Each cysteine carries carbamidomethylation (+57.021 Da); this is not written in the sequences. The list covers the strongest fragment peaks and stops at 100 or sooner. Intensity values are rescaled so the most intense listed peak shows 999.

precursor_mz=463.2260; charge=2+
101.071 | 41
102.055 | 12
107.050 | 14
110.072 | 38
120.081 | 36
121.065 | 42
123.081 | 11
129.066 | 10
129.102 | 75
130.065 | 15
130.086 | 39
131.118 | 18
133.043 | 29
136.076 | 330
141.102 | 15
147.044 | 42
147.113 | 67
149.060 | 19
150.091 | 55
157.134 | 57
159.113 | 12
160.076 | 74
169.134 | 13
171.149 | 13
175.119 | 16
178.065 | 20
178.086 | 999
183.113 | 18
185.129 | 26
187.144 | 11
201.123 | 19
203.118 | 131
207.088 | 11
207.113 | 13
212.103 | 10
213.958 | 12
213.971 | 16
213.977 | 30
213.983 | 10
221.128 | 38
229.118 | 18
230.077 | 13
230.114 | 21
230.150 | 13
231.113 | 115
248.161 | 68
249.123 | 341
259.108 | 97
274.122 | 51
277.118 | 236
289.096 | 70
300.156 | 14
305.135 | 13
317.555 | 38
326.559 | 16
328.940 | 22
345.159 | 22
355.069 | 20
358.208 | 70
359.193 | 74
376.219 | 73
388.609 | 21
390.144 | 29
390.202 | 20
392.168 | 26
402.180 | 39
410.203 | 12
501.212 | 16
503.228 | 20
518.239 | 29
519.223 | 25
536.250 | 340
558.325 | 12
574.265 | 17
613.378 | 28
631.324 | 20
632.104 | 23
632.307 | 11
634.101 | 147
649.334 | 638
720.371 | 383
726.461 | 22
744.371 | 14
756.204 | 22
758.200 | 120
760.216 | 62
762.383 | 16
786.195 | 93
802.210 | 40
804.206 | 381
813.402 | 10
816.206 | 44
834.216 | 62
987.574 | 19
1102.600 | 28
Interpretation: [+42.0106]-YALCQTK
ID confidence: about even, 50%
Matched peaks: 147.113 = y1, 248.161 = y2, 376.219 = y3, 536.250 = y4, 649.334 = y5, 720.371 = y6, 277.118 = b2, 390.202 = b3, 129.102 = y1-18, 130.086 = y1-17, 230.150 = y2-18, 358.208 = y3-18, 359.193 = y3-17, 518.239 = y4-18, 519.223 = y4-17, 631.324 = y5-18, 632.307 = y5-17, 259.108 = b2-18, 178.086 = a1, 249.123 = a2, 157.134 = int. AL-28, 185.129 = int. AL, 212.103 = int. QT-18, 230.114 = int. QT, 274.122 = int. LC, 289.096 = int. CQ, 345.159 = int. ALC, 390.144 = int. CQT, 402.180 = int. LCQ, 503.228 = int. LCQT, 101.071 = immonium Q, 133.043 = immonium C(cam), 136.076 = immonium Y

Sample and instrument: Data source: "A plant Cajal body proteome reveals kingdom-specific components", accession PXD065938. The biological material was derived from Nicotiana benthamiana. Formaldehyde-fixed leaves; FANS then FAPS of CoilinA-GFP particles, ultracentrifugation; or TurboID biotin labelling with streptavidin enrichment. SDS-PAGE in-gel digestion, C18 StageTips; nanoLC-MS/MS on Exploris 480 (top20 HCD) or Q Exactive HF (top7). Recorded for this sample: material: leaf; extract: streptavidin-enriched biotinylated proteins; treatment: biotin labelling; method: Q Exactive HF, top7; pooled peak list. Protein cleavage by trypsin. Fragments with a clear isotope pattern were recalculated as singly charged ions.